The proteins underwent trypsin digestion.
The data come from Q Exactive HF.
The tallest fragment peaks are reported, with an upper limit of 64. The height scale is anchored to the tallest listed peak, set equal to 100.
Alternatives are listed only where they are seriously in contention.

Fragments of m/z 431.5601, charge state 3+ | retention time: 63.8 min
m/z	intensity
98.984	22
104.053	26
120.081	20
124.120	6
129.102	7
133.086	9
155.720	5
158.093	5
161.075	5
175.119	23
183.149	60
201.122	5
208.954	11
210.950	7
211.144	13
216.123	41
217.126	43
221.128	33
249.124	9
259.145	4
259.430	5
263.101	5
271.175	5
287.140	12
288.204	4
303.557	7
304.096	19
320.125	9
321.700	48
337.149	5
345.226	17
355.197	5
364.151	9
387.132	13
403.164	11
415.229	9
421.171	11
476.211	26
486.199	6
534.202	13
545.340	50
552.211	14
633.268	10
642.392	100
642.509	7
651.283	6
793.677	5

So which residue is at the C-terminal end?
R = arginine.

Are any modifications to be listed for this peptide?
No, nothing to report.

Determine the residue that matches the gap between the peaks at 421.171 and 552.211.
The distance between the peaks is 131.040, which fits the residue mass of methionine (M), 131.040.

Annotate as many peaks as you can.
y1 +R	175.12
y2 +I	288.20
y3 +G	345.23
y5 +IS	545.34
y6 +P	642.39
y6(2+)	321.70
b2 +TF	249.12
b3 +D	364.15
b4 +G	421.17
b5 +M	552.21
b6 +V	651.28
y1-NH3	158.09
y2-NH3	271.18
y4-NH3	415.23
b4-H2O	403.16
b5-H2O	534.20
b6-H2O	633.27
a2	221.13
int. PI-CO	183.15
int. IS	201.12
int. PI	211.14
int. FD	263.10
int. DGM	304.10
int. FDG	320.13
int. PISG	355.20
imm(M)	104.05
imm(F)	120.08

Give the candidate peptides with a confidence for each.
1) TFDGMVPISGIR - 99%

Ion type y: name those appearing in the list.
y1, y2, y3, y5 and y6.